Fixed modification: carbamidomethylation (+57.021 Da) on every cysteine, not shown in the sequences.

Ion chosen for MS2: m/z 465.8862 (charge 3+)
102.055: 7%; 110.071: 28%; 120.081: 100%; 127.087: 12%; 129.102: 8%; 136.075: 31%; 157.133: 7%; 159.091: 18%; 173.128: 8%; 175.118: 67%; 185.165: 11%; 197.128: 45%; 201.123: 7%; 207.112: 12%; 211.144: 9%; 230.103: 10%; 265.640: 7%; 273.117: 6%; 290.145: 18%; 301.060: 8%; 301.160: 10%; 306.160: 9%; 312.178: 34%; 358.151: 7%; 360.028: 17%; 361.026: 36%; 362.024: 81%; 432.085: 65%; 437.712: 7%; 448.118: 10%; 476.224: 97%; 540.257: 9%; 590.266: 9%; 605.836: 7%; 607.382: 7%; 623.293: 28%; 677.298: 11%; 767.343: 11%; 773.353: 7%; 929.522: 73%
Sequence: GYHSLAGSFWDR
How sure: 0.99
Molecular formula: C64H86N18O18
Backbone bonds with an ion: 6 of 11
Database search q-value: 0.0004
Measured neutral mass: 1394.637 Da
Order not fixed by the main ion series: G1-H3, S4-A6, G7-S8
Ion assignments: 110.071 = H immonium | 120.081 = F immonium | 136.075 = Y immonium | 159.091 = W immonium | 173.128 = int(SL-28) | 175.118 = y1 | 201.123 = int(SL) | 230.103 = y3-17^2 | 273.117 = y2-17 | 290.145 = y2 | 358.151 = b3 | 476.224 = y3 | 540.257 = b5-18 | 623.293 = y4 | 767.343 = y6 | 773.353 = b8

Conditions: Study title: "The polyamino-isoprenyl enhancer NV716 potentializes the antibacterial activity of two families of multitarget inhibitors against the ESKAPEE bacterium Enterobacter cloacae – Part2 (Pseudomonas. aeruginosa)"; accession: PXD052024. The sample material stems from Pseudomonas aeruginosa BWHPSA046. The sample: strain: PAO1; material: total cell lysate; extract: streptavidin enrichment of desthiobiotin-clicked proteins. Digested with trypsin. The peptides were measured on Q Exactive Plus. Peaks come from MaxQuant's processed lists, in which most multiply charged fragments are given as 1+.